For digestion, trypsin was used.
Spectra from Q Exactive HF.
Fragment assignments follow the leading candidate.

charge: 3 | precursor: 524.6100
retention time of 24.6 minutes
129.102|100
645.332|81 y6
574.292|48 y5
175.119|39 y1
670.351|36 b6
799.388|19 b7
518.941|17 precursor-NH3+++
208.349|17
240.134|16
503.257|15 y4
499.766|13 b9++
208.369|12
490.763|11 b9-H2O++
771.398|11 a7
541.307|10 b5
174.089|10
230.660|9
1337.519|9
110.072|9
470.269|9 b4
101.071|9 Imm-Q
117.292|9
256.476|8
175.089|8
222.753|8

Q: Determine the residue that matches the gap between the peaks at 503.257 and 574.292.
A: The gap comes to 71.035. The residue that fits is alanine (A), residue mass 71.037.

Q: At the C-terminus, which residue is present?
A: R (arginine).

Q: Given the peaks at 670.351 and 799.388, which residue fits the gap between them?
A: Spacing 129.037 -> glutamate (E), residue mass 129.043.

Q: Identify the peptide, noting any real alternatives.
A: ARIEAEEKAAAQER
How sure: 0.99